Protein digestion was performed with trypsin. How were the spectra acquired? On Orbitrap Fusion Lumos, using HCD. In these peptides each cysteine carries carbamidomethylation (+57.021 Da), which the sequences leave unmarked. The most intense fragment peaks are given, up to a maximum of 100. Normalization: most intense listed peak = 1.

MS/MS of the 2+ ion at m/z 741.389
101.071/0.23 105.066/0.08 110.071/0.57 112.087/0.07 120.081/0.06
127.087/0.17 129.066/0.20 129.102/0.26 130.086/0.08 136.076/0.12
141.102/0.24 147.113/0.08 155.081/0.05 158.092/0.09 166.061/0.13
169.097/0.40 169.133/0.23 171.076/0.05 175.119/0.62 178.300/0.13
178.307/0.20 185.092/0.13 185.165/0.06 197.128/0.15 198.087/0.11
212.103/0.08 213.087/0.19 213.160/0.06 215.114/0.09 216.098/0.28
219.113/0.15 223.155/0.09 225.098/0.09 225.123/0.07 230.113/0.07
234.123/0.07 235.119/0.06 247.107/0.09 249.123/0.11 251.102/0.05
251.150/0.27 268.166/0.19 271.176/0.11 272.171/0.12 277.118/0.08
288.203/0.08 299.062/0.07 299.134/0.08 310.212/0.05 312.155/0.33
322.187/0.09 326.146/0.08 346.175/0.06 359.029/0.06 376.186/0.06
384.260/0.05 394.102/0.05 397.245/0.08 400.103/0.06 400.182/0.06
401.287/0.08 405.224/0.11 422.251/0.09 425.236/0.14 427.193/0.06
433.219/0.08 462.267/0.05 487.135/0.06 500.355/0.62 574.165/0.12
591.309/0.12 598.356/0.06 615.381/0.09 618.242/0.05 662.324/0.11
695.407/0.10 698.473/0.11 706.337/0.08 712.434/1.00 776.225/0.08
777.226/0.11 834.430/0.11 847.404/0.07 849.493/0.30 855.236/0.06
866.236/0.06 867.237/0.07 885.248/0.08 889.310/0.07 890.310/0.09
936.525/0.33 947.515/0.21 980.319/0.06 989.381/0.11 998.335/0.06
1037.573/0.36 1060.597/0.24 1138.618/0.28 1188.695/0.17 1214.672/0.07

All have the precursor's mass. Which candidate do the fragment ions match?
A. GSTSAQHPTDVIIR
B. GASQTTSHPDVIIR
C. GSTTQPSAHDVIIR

The answer is B. The matched b and y ions number 5 for A, 12 for B and 5 for C.

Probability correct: 0.99
Interpreted peaks: y1+ = 175.12 | y2+ = 288.20 | y3+ = 401.29 | y4+ = 500.36 | y5+ = 615.38 | y6+ = 712.43 | y7+ = 849.49 | y8+ = 936.53 | y9+ = 1037.57 | y10+ = 1138.62 | b2+ = 129.07 | b3+ = 216.10 | y1-NH3+ = 158.09 | y2-NH3+ = 271.18 | y3-NH3+ = 384.26 | y5-NH3+ = 598.36 | y6-NH3+ = 695.41 | b3-H2O+ = 198.09 | b4-H2O+ = 326.15 | b5-H2O+ = 427.19 | a2+ = 101.07 | internal-PD-CO = 185.09 | internal-VI-CO = 185.17 | internal-QT-H2O = 212.10 | internal-PD = 213.09 | internal-VI = 213.16 | internal-SH = 225.10 | internal-QT = 230.11 | internal-HP = 235.12 | internal-PDV = 312.16 | internal-PDVI = 425.24 | imm. H = 110.07 | imm. R-NH3 = 112.09